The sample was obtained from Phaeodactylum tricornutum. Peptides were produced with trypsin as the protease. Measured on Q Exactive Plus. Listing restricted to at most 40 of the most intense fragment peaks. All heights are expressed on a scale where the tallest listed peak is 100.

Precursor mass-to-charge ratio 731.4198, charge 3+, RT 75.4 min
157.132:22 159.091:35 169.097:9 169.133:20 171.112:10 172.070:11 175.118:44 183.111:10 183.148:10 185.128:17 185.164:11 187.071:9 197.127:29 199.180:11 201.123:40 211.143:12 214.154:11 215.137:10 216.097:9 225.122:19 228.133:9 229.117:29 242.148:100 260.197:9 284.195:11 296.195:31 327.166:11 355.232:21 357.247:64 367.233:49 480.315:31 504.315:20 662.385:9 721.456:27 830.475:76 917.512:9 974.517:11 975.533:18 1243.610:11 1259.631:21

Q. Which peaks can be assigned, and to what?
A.
* 260.20 = y2
* 357.25 = y3
* 504.32 = y4
* 662.39 = y6
* 830.48 = y8
* 917.51 = y9
* 974.52 = y10
* 1259.63 = y13
* 242.15 = b2
* 355.23 = b3
* 721.46 = b7
* 225.12 = b2-17
* 214.15 = a2
* 157.13 = int AI-28
* 169.10 = int PA
* 169.13 = int PV-28
* 171.11 = int VA
* 172.07 = int GN
* 183.15 = int LP-28
* 185.13 = int AI
* 197.13 = int PV
* 211.14 = int LP
* 284.20 = int VAI
* 296.20 = int PVV
* 327.17 = int PASA
* 367.23 = int PVVA
* 480.32 = int PVVAI

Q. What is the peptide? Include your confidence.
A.
* LQLPVVAIVGNNGSPASAFPLK, 0.99

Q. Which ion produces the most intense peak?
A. At m/z 242.148 the ion is b2, which denotes the first 2 residues (LQ), charge 1+.